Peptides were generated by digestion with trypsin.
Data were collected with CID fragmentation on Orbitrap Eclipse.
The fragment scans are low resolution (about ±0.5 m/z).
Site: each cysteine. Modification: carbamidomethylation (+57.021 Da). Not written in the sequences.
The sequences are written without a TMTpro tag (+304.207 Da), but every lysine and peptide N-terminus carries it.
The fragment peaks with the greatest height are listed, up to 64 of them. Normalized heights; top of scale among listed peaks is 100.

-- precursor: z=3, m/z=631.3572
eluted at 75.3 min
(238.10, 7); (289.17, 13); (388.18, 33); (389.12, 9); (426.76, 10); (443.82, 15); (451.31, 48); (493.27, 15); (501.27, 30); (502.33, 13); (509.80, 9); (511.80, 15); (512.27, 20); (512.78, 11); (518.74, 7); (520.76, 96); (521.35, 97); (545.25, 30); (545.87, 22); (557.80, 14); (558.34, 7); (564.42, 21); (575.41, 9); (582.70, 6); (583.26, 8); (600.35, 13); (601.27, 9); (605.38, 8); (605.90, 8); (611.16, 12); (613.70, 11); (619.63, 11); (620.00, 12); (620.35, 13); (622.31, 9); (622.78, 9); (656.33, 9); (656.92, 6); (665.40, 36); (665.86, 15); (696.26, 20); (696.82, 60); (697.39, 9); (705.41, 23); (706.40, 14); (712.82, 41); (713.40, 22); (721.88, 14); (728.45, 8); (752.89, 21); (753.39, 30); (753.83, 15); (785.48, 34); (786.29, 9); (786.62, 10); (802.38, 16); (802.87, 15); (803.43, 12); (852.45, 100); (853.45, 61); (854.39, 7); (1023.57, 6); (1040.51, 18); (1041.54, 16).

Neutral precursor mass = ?
1891.050 Da, where the mass equals 3 times (m/z − 1.00728).

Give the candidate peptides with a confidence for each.
LETGFPSAGQVIVNR (0.99)

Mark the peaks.
289.17 y2; 388.18 y3; 389.12 y3 isotope; 501.27 y4; 502.33 y4 isotope; 509.80 b7-H2O++; 518.74 b7++; 520.76 y10++; 545.25 b8-H2O++; 582.70 b9++; 600.35 y5; 620.35 a3; 622.78 y12++; 696.82 b11++; 705.41 b4; 706.40 b4 isotope; 728.45 y6; 753.39 b12++; 785.48 y7; 786.29 y7 isotope; 802.38 b13++; 852.45 b5; 853.45 b5 isotope; 1023.57 y10-NH3; 1040.51 y10

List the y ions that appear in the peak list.
y2, y3, y4, y5, y6, y7, y10 and y12.

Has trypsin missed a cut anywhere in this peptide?
No missed sites.

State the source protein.
Serine protease (KY5_7358c, A0A291QLI5), residues 90 to 104.